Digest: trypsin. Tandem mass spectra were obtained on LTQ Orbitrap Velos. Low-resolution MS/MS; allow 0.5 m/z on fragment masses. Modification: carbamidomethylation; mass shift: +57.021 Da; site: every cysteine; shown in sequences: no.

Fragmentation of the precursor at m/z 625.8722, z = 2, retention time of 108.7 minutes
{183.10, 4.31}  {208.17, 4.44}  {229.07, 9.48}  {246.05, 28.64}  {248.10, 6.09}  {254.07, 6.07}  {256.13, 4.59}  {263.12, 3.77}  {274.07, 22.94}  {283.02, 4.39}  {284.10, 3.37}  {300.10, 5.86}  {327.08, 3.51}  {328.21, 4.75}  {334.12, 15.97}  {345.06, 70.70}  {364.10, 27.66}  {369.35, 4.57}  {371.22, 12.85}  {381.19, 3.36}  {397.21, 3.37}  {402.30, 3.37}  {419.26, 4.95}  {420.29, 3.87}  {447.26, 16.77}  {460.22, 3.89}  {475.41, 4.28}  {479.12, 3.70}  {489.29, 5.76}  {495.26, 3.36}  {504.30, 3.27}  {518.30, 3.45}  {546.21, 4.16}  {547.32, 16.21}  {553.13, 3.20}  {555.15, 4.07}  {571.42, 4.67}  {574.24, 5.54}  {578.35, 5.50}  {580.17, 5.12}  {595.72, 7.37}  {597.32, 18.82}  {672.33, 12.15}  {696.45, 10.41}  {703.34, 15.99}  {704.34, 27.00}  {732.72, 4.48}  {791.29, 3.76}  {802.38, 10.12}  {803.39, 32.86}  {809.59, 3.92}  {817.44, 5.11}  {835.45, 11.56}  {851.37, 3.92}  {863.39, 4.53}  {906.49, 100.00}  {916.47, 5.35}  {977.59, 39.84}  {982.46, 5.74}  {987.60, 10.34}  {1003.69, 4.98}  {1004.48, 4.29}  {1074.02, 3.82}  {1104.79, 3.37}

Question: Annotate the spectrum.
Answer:
248.10  y2
460.22  y4
597.32  y5
696.45  y6
809.59  y7
906.49  y8
977.59  y9
489.29  y9^2+
274.07  b2
345.06  b3
555.15  b5
791.29  b7
256.13  b2-H2O
327.08  b3-H2O
246.05  a2

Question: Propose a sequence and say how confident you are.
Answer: CLAPIVHVLTK (99%)

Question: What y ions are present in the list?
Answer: y2, y4, y5, y6, y7, y8 and y9.